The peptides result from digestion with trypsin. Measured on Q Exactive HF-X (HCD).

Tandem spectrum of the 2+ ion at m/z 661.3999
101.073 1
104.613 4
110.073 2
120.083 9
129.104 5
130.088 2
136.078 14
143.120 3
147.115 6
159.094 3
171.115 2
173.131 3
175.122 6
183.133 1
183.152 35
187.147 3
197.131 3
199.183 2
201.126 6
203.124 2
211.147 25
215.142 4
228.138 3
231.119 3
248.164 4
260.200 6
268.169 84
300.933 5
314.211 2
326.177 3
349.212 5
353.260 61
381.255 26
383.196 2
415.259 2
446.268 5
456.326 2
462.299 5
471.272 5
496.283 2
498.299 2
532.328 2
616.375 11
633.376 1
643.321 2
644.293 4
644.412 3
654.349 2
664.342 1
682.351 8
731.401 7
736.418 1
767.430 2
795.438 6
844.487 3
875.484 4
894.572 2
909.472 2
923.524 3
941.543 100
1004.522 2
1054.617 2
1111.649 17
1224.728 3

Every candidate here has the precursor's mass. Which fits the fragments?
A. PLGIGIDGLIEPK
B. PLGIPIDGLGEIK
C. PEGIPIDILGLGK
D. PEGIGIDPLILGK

The answer is B. Compare the matched b and y ions: 9 for A, 13 for B, 2 for C and 3 for D.

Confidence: 0.99
Assignments: 147.12 [y(1)], 260.20 [y(2)], 446.27 [y(4)], 616.38 [y(6)], 731.40 [y(7)], 844.49 [y(8)], 941.54 [y(9)], 471.27 [y(9)++], 1111.65 [y(11)], 1224.73 [y(12)], 211.15 [b(2)], 268.17 [b(3)], 381.26 [b(4)], 129.10 [y(1)-H2O], 130.09 [y(1)-NH3], 923.52 [y(9)-H2O], 183.15 [a(2)], 353.26 [a(4)], 143.12 [int LG-CO], 171.12 [int LG], 228.14 [int GLG], 326.18 [int PID], 383.20 [int PIDG], 496.28 [int PIDGL]